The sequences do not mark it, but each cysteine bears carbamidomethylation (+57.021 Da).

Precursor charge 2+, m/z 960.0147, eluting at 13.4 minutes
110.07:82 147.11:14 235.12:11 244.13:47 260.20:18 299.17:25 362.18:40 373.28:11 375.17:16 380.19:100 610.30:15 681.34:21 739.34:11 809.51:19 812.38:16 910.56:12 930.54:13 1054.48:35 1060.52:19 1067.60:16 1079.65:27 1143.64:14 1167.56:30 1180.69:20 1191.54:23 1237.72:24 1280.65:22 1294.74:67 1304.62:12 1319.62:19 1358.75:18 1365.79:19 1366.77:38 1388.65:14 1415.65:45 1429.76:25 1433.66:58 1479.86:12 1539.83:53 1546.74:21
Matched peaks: 147.11 is y1 +K | 260.20 is y2 +L | 373.28 is y3 +I | 930.54 is y8 | 1067.60 is y9 +H | 1180.69 is y10 +L | 1539.83 is y13 +PFD | 380.19 is b3 +ELH | 739.34 is b6 +PFD | 1060.52 is b9 +LHA | 1319.62 is b11 +MQ | 1433.66 is b12 +N | 1546.74 is b13 +I | 362.18 is b3-H2O | 1415.65 is b12-H2O | 235.12 is internal HP | 610.30 is internal PFDLH | 681.34 is internal PFDLHA | 110.07 is immonium H
Top hit: ELHPFDLHAMQNIILK
Confidence: 99%
Modifications: none
Molecular formula: C88H139N23O23S
Theoretical neutral mass: 1918.0135 Da
Explained intensity: 53%
Backbone bonds with an ion: 10 of 15
Observed mass: 1918.015 Da
Order taken from the database: E1-H3, P4-D6, M10-Q11

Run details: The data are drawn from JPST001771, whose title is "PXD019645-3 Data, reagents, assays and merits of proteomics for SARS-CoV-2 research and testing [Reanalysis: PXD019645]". Cell lysates digested, peptides fractionated into many fractions (possibly stable isotope labelled), analysed by LC-MS/MS on an Orbitrap Fusion Lumos; reanalysed with MaxQuant. Experimental condition: material: cells. Proteins were subjected to digestion with trypsin. Note that the instrument was Orbitrap Fusion Lumos.